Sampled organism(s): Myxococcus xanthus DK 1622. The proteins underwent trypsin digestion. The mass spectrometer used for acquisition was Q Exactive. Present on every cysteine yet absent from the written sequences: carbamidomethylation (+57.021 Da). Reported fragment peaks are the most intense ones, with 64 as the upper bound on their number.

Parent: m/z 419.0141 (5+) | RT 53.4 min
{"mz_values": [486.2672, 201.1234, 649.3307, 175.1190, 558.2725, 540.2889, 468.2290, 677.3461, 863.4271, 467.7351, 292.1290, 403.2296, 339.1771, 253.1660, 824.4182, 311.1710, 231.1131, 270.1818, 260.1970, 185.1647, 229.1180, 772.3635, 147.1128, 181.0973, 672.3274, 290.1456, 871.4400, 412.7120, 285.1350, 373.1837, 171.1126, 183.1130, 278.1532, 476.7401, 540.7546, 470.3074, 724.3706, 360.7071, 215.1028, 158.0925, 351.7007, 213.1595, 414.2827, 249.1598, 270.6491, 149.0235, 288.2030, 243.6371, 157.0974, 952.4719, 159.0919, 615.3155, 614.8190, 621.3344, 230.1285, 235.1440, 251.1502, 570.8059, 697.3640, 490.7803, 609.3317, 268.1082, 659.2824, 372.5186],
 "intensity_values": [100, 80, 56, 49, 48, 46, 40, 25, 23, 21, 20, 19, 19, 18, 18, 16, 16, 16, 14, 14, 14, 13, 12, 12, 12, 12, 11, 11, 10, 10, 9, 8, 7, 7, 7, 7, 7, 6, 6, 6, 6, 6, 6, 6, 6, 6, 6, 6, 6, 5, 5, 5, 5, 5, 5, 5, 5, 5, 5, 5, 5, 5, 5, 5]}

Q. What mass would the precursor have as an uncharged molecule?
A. 2090.034 Da, which is the difference m/z − 1.00728 multiplied by 5.

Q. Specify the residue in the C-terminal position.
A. Arginine, R.

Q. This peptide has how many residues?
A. It has 16 residues.

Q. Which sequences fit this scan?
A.
- LRTDYVDLYQFHHIDR (confidence 99%)

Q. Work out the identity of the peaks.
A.
- 158.0925: y1-17
- 175.1190: y1
- 201.1234: int. DL-28
- 215.1028: int. VD
- 229.1180: int. DL
- 243.6371: b4(2+)
- 251.1502: int. HI
- 253.1660: b2-17
- 270.6491: y4(2+)
- 285.1350: int. FH
- 290.1456: y2
- 292.1290: int. YQ
- 339.1771: y5(2+)
- 372.5186: y8(3+)
- 373.1837: int. RTD
- 403.2296: y3
- 412.7120: y6(2+)
- 467.7351: y7-18(2+)
- 468.2290: y7-17(2+)
- 476.7401: y7(2+)
- 486.2672: b4
- 540.2889: y4
- 558.2725: y8(2+)
- 614.8190: y9(2+)
- 615.3155: y9(2+) isotope
- 621.3344: a5
- 649.3307: b5
- 672.3274: y10(2+)
- 677.3461: y5
- 824.4182: y6
- 863.4271: b7
- 952.4719: y7
Likely co-fragmented peptide: LGVLVIEHDMK (3+), giving y1 147.1128, b2 171.1126, b3 270.1818, y2 278.1532, y5 659.2824, y6 772.3635, y7 871.4400